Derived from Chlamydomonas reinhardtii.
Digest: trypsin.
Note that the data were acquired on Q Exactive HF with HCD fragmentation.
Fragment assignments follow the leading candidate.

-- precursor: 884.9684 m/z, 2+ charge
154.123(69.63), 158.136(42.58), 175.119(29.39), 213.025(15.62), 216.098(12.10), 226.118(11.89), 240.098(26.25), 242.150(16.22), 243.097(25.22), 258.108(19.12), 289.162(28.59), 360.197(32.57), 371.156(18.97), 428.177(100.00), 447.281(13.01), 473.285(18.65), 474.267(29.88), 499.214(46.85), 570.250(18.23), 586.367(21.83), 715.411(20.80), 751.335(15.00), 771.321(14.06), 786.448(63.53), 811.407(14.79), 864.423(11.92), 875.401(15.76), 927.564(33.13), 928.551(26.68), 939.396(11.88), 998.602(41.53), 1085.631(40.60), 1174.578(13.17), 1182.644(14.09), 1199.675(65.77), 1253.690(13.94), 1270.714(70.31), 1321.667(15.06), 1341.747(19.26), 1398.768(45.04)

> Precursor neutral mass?
From (m/z − 1.00728) × 2 we get 1767.922 Da.

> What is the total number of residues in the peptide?
Number of residues: 18.

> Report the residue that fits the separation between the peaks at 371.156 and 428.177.
The two peaks differ by 57.021; this matches glycine (G), residue mass 57.021.

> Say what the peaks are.
175.119 y1+ +R, 289.162 y3+ +GG, 360.197 y4+ +A, 473.285 y5+ +L, 586.367 y6+ +L, 715.411 y7+ +E, 786.448 y8+ +A, 998.602 y10+ +LV, 1085.631 y11+ +S, 1199.675 y12+ +N, 1270.714 y13+ +A, 1341.747 y14+ +A, 1398.768 y15+ +G, 243.097 b2+ +(+42.01)-AE, 371.156 b3+ +Q, 428.177 b4+ +G, 499.214 b5+ +A, 570.250 b6+ +A, 771.321 b8+ +NS, 1182.644 y12-NH3+, 1253.690 y13-NH3+, 240.098 EQ-H2O internal, 242.150 LAG internal, 258.108 EQ internal

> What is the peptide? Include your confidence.
1. (+42.01)-AEQGAANSLVAELLAGGR (99%)

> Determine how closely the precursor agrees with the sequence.
The mass error is +6.1 ppm, as the calculated m/z is 884.9630.

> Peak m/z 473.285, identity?
Ion y5+ is the peak at m/z 473.285: the last 5 residues (LAGGR), charge 1+.